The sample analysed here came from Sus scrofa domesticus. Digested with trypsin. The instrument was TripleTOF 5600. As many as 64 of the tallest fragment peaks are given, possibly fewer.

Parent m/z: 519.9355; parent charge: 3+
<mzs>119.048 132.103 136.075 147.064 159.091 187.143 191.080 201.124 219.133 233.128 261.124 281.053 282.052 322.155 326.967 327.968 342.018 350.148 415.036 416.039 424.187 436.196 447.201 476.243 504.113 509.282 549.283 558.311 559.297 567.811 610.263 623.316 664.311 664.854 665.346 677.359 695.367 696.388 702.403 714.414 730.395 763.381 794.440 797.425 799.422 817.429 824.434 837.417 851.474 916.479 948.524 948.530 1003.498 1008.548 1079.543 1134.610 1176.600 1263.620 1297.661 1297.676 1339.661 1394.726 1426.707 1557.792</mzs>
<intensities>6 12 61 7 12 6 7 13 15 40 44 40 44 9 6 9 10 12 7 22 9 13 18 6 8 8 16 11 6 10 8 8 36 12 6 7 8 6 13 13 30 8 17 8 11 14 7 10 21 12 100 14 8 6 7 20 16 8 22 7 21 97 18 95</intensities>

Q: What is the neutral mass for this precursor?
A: M = (m/z − 1.00728) × 3 = 1556.785 Da.

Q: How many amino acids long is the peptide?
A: Peptide length = 12 residues.

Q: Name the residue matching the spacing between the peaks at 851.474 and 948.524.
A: Subtraction gives 97.050, which matches the residue mass of proline (P) (97.053).

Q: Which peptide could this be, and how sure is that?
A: YPYWPHRPIESL (prob. 99%)

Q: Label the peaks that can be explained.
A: y1 132.103; immonium Y 136.075; immonium W 159.091; y2-H2O 201.124; y2 219.133; a2 233.128; b2 261.124; int(YW-CO) 322.155; int(YW) 350.148; b3 424.187; int(PYW) 447.201; y5 558.311; y9-NH3++ 559.297; y9++ 567.811; b4 610.263; y6 714.414; int(PYWPHR) 837.417; y7 851.474; y8 948.524; y9 1134.610; y10 1297.676; b10 1339.661; y11 1394.726; b11 1426.707; precursor 1557.792

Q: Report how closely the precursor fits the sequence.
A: Calculated m/z 519.9331 implies an error of +4.5 ppm.

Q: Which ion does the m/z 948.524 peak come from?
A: Peak at m/z 948.524, assigned y8: the last 8 residues (PHRPIESL), charge 1+.